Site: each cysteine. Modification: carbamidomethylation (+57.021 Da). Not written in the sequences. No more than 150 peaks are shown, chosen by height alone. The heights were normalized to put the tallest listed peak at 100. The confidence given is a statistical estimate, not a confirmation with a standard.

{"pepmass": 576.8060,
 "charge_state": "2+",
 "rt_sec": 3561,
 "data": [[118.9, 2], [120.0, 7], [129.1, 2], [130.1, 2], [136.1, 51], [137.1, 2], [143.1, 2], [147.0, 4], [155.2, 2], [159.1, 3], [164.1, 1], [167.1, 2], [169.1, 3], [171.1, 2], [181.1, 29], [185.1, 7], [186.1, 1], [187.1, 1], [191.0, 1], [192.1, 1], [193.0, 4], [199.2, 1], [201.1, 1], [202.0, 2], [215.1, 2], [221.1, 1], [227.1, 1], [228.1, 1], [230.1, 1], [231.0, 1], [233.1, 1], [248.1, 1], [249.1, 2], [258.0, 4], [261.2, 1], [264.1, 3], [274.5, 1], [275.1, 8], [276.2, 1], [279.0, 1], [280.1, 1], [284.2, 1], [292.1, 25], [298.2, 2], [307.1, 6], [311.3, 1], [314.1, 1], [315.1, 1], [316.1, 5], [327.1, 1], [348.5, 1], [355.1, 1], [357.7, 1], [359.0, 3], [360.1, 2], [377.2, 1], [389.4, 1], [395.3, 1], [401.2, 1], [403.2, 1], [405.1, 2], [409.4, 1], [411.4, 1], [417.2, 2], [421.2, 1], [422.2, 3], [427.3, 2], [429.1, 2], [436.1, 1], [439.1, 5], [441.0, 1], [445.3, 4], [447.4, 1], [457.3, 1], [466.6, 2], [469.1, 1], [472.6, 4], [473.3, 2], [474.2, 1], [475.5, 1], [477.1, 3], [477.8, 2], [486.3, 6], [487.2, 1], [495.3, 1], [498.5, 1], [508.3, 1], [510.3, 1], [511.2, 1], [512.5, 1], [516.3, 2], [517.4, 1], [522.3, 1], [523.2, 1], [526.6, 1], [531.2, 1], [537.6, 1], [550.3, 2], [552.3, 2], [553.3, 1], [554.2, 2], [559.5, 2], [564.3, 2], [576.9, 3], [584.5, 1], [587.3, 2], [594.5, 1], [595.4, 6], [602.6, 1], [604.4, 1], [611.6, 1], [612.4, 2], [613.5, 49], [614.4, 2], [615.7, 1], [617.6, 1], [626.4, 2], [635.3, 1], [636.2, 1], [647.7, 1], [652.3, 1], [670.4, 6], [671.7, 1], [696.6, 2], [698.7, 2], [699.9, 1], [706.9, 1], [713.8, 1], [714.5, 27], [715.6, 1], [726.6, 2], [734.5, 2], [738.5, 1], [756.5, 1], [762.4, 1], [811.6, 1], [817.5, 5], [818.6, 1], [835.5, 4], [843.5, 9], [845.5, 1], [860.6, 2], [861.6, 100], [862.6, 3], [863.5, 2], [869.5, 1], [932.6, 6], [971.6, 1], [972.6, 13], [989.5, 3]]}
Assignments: [(185.1, "y1+"), (445.3, "y3+"), (516.3, "y4+"), (613.5, "y5+"), (714.5, "y6+"), (861.6, "y7+"), (989.5, "y8+"), (292.1, "b2+"), (439.1, "b3+"), (427.3, "y3-H2O+"), (595.4, "y5-H2O+"), (843.5, "y7-H2O+"), (972.6, "y8-NH3+"), (275.1, "b2-NH3+"), (422.2, "b3-NH3+"), (264.1, "a2+"), (120.0, "Imm-F"), (614.4, "y5+ 13C"), (715.6, "y6+ 13C"), (862.6, "y7+ 13C")]
Candidate: YQFTPAFLR(+10.01) - 99%
Modified residues: a heavy SILAC label on R9 | Formula: C50[13C]6H79N9[15N]4O13 | Calculated mass: 1151.6003 Da | Precursor error: -2.5 ppm | Share of listed intensity explained: 48% | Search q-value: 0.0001 | Residues the ladder does not order: F7-L8

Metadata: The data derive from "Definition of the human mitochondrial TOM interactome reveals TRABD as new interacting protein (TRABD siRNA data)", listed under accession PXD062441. The sample was taken from Homo sapiens. Sample conditions: strain: HEK293 Flp-In T-REx; material: whole cell lysate; medium: SILAC DMEM high glucose with 10% dialyzed FBS; time: 72 h after siRNA transfection; silac mix: TRABD siRNA versus non-targeting siRNA. Protease for the digest: trypsin. Fragment spectra were generated by HCD and measured on Orbitrap Ascend. Fragment tolerance: 0.5 m/z.